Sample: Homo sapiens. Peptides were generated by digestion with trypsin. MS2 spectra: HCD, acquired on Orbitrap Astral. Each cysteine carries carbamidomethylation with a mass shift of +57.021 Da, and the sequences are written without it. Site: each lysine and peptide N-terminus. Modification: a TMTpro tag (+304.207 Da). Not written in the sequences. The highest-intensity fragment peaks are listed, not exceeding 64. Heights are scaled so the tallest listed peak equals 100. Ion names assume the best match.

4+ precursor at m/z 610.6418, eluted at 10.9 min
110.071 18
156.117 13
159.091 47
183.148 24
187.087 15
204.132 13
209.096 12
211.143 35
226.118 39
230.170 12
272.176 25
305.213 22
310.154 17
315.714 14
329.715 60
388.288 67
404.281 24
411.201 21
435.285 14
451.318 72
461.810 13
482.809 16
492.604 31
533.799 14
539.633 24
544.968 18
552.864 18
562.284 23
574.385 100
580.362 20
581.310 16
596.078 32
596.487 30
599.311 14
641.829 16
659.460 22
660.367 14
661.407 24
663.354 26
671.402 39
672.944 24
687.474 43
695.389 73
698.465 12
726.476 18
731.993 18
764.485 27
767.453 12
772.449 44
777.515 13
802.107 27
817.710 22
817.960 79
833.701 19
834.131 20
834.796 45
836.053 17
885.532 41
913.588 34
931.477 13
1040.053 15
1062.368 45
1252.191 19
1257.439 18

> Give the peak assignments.
451.318 y1 +K, 671.402 y3 +GY, 772.449 y4 +T, 885.532 y5 +I, 764.485 y8²⁺ +KPI, 404.281 b1 +V, 574.385 b3 +LG, 687.474 b4 +I, 672.944 b7²⁺ +PQK, 913.588 b12²⁺, 305.213 cleaved tag

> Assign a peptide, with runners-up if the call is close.
VLGIPQKPIITGYK (almost certain, 99%)